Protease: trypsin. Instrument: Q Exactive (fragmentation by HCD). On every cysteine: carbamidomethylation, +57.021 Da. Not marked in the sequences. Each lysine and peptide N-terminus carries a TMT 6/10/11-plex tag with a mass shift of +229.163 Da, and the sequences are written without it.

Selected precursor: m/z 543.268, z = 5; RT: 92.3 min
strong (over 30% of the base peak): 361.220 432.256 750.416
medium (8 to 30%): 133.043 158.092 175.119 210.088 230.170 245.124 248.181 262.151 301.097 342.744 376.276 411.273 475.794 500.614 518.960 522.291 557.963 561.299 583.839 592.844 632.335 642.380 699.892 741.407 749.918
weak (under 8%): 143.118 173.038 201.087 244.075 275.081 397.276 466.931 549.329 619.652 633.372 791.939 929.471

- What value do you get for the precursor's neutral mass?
  The m/z less the proton mass (1.00728), all multiplied by 5, is 2711.304 Da.

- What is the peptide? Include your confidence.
  PKHEFSVDM(ox)TCGGCAEAVSR, very likely, 90%

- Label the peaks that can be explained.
  y4 432.26 | y3 361.22 | y2 262.15 | y1 175.12 | y5 561.30 | b8 2+ 699.89 | whole tag 230.17 | b4 2+ 475.79 | immonium C(cam) 133.04 | y2-NH3 245.12 | b6 2+ 592.84 | b3 2+ 411.27 | y6 632.34 | b6-H2O 2+ 583.84 | b7 2+ 642.38 | y1-NH3 158.09 | b2 2+ 342.74 | int(AE) 201.09 | b8 3+ 466.93 | b5 2+ 549.33 | int(CGG) 275.08 | b7-H2O 2+ 633.37

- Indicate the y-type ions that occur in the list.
  y1, y2, y3, y4, y5 and y6.